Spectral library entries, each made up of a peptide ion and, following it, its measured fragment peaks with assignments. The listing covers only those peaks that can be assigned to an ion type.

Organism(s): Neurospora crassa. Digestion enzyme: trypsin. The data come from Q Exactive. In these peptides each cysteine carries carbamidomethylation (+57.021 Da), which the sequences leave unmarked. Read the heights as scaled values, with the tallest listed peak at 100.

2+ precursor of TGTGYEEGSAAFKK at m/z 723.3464
120.081|20(imm F) 129.103|100(y1-H2O) 130.086|22(y1-NH3) 131.082|15(a2) 136.076|51(imm Y) 147.113|44(y1) 159.077|38(b2) 193.097|15(internal-GY-CO) 221.092|7(internal-GY) 257.198|6(y2-H2O)
260.122|4(b3) 275.206|26(y2) 276.172|9(internal-FK) 299.135|18(b4-H2O) 317.144|5(b4) 322.140|5(internal-TGY) 422.277|16(y3) 462.200|8(b5-H2O) 474.740|5(y9-H2O++) 564.347|8(y5)
565.285|5(y10++) 708.404|31(y7) 819.427|8(y8-H2O) 837.455|35(y8) 948.471|14(y9-H2O) 966.493|29(y9) 1186.561|21(y11)
Estimated probability: 99%

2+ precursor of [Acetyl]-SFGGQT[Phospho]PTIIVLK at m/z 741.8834
101.072|9(imm Q) 102.056|2(a1) 115.051|5(internal-GG) 120.081|100(imm F) 129.103|25(y1-H2O) 130.051|1(b1) 130.087|23(y1-NH3) 147.113|52(y1) 171.113|2(internal-PT-CO) 177.103|5(internal-FG-CO)
181.097|8(internal-PT-H2O) 185.165|7(internal-IV-CO) 186.087|5(internal-GQ) 199.109|5(internal-PT) 205.097|14(internal-FG) 213.160|9(internal-IV) 242.187|6(y2-H2O) 243.109|5(internal-GGQ) 259.108|32(b2-H2O) 260.197|39(y2)
262.119|5(internal-FGG) 277.119|11(b2) 294.181|8(internal-PTI-H2O) 312.192|10(internal-PTI) 316.130|7(b3-H2O) 326.246|3(internal-IIV) 334.140|18(b3) 359.266|25(y3) 373.154|4(b4-H2O) 390.179|7(internal-FGGQ)
391.165|4(b4) 425.277|13(internal-PTII) 433.789|8(y8-H3PO4++) 472.350|23(y4) 501.212|1(b5-H2O) 524.348|8(internal-PTIIV) 585.437|5(y5) 602.256|6(b6-H3PO4) 686.487|5(y6) 783.535|28(y7)
800.362|1(b8-H3PO4) 866.573|12(y8-H3PO4) 1108.679|5(y11-H3PO4)
Estimated probability: 99%

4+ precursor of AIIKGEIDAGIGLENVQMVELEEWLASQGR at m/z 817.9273
101.072|11(imm Q) 102.056|13(imm E) 104.054|6(imm M) 143.118|14(internal-GI-CO) 157.134|15(a2) 158.093|8(y1-NH3) 159.092|69(imm W) 171.113|18(internal-GI) 175.120|27(y1) 185.129|16(b2)
186.125|6(internal-KG) 199.181|5(internal-II-CO) 201.125|6(internal-ID-CO) 214.120|5(internal-NV) 215.139|17(internal-EI-CO) 216.099|6(internal-SQ) 226.084|5(internal-EN-H2O) 227.176|5(internal-II) 228.135|12(internal-VQ) 229.119|12(internal-ID)
232.141|21(y2) 241.084|5(internal-EE-H2O) 242.150|5(internal-AGI) 242.187|5(internal-IK) 243.134|21(internal-EI) 244.093|10(internal-EN) 259.094|6(internal-EE) 300.158|5(internal-GEI) 357.177|7(internal-LEN) 358.159|10(internal-EID)
359.174|9(internal-VQM) 360.160|5(internal-MVE) 360.201|13(y3) 372.179|8(internal-ELE) 428.251|5(internal-IKGE) 447.232|60(y4) 500.264|5(y5-H2O) 501.237|6(y5-NH3) 518.269|100(y5) 569.829|5(b12++)
612.379|7(b6) 614.323|5(y6-NH3) 631.354|54(y6) 725.463|7(b7) 797.453|7(b16++) 800.410|5(y7-NH3) 840.484|13(b8) 911.520|7(b9) 946.477|26(y8) 968.543|42(b10)
1075.520|15(y9) 1081.623|10(b11) 1138.652|9(b12) 1188.600|11(y10) 1317.643|10(y11) 1416.699|6(y12)
Estimated probability: 99%

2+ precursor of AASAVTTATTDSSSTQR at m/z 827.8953
115.087|9(a2) 143.082|24(b2) 157.109|4(y1-H2O) 158.093|5(y1-NH3) 159.077|10(internal-AS) 171.114|4(internal-AV) 173.093|17(internal-TA) 175.119|100(y1) 183.113|3(internal-VT-H2O) 201.124|4(internal-VT)
212.103|48(b3-H2O) 230.114|24(b3) 240.136|9(internal-SAV-H2O) 258.146|11(internal-SAV) 273.158|4(a4) 283.141|70(b4-H2O) 301.151|34(b4) 303.178|5(y2) 329.183|15(internal-ASAV) 372.227|9(a5)
382.210|8(b5-H2O) 400.220|10(b5) 404.229|3(y3) 491.260|4(y4) 501.265|3(b6) 578.293|4(y5) 665.322|54(y6) 780.350|19(y7) 881.397|25(y8) 964.440|10(y9-H2O)
982.444|51(y9) 1035.467|4(y10-H2O) 1053.481|36(y10) 1136.526|4(y11-H2O) 1154.531|33(y11) 1237.569|5(y12-H2O) 1255.581|54(y12) 1354.648|8(y13)
Estimated probability: 99%